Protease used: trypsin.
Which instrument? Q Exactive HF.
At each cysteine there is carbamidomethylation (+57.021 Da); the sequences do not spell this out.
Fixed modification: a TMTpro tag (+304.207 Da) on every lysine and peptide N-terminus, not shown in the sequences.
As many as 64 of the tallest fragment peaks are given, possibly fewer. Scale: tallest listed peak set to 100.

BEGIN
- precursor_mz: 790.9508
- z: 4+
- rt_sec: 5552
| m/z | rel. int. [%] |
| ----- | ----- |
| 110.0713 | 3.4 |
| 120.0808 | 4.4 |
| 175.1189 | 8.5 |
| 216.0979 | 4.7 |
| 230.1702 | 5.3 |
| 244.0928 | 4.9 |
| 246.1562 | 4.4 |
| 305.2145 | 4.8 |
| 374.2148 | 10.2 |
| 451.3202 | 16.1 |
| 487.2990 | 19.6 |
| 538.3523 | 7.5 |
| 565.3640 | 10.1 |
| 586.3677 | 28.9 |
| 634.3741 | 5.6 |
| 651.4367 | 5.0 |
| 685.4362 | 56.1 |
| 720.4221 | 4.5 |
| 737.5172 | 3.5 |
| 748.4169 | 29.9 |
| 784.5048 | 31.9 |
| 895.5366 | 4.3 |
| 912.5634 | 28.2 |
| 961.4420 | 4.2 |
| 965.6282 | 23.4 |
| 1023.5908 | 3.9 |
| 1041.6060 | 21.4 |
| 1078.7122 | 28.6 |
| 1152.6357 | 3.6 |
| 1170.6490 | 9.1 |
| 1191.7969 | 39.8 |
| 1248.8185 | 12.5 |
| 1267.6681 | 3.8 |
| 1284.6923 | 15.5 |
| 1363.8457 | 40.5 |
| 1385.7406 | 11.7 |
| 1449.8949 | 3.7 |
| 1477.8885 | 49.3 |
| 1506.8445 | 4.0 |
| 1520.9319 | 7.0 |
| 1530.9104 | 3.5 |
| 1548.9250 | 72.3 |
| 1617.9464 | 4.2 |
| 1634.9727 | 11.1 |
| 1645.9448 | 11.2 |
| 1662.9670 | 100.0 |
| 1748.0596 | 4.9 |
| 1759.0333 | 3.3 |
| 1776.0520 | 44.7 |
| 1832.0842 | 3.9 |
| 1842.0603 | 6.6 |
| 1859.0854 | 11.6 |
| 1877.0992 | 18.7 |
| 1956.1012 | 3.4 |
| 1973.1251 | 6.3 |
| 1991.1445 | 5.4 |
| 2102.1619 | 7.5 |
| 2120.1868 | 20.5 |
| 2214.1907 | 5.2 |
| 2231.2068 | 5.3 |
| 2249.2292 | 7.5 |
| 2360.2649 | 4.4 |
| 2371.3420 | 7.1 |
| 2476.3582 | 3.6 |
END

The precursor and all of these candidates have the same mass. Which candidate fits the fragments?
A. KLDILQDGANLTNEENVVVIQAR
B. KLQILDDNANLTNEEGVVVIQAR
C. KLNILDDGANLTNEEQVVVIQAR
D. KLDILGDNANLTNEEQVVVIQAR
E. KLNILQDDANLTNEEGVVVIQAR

Chosen: D (KLDILGDNANLTNEEQVVVIQAR).

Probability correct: 99%
Interpreted peaks: y1 = 175.1189; int TN = 216.0979; int NE = 244.0928; y2 = 246.1562; whole tag = 305.2145; y3 = 374.2148; y4 = 487.2990; y5 = 586.3677; y6 = 685.4362; b1 = 737.5172; y7 = 784.5048; y8-NH3 = 895.5366; y8 = 912.5634; b3 = 965.6282; y9-H2O = 1023.5908; y9 = 1041.6060; b4 = 1078.7122; y10-H2O = 1152.6357; y10 = 1170.6490; b5 = 1191.7969; b6 = 1248.8185; y11-NH3 = 1267.6681; y11 = 1284.6923; b7 = 1363.8457; y12 = 1385.7406; a8 = 1449.8949; b8 = 1477.8885; a9 = 1520.9319; b9-H2O = 1530.9104; b9 = 1548.9250; a10 = 1634.9727; b10-NH3 = 1645.9448; b10 = 1662.9670; a11 = 1748.0596; b11-NH3 = 1759.0333; b11 = 1776.0520; b12-H2O = 1859.0854; b12 = 1877.0992; b13-H2O = 1973.1251; b13 = 1991.1445; b14-H2O = 2102.1619; b14 = 2120.1868; b15-H2O = 2231.2068; b15 = 2249.2292; b16-NH3 = 2360.2649; b17 = 2476.3582